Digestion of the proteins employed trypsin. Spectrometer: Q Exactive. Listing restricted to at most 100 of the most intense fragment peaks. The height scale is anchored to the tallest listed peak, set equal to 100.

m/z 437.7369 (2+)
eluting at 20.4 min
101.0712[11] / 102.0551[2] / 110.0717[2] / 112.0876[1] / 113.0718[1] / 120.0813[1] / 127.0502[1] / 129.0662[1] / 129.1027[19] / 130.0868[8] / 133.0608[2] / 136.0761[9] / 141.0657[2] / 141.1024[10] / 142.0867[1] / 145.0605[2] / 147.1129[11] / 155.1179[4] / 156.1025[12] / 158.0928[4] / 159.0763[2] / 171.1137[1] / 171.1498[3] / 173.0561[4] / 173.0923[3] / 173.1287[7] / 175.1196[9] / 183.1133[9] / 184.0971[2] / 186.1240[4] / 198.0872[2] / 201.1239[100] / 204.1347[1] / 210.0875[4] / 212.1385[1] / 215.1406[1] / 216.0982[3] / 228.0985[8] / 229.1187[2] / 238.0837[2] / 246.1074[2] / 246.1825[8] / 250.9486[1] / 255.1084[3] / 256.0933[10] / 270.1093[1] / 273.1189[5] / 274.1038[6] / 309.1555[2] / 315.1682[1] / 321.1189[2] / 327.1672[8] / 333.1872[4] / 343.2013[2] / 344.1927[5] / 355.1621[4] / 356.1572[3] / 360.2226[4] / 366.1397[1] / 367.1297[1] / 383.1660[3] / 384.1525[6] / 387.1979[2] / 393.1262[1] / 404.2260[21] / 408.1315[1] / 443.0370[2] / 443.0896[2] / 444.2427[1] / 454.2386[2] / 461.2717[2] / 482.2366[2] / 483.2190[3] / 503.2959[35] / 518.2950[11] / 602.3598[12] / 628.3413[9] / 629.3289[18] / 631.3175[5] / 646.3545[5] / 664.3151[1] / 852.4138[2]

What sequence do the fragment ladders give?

Since the precursor at m/z 437.7369 has charge 2+, its neutral mass is 873.459 Da.

y series, read from the C-terminus, starting from water plus a proton (19.018):
y1 147.1129: +128.0951 = K
y2 246.1825: +99.0696 = V
y3 360.2226: +114.0401 = N
y4 461.2717: +101.0491 = T
y5 518.2950: +57.0233 = G
y6 646.3545: +128.0595 = Q
Spacing between the final y ion and MH+: 228.11 = tentatively D + L/I, or E + V, or M + P, order unknown

The steps fix (228.11 Da)QGTNVK, where a mass stands for residues that they leave open.

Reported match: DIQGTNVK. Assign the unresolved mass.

DI weighs 228.111, for the gap of 228.11.
Peptide mass: 873.456 Da (calculated).

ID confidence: 99%
Explained peaks: {"a2": 201.1239, "y1-H2O": 129.1027, "y6-NH3": 629.3289, "y5": 518.2950, "y1": 147.1129, "immonium Q": 101.0712, "y6-H2O": 628.3413, "y1-NH3": 130.0868, "y2": 246.1825, "y6": 646.3545, "internal-GTN": 273.1189, "y3": 360.2226, "internal-GTN-H2O": 255.1084, "y4": 461.2717, "b2": 229.1187, "y3-NH3": 343.2013, "y6-NH3(2+)": 315.1682, "y4-NH3": 444.2427}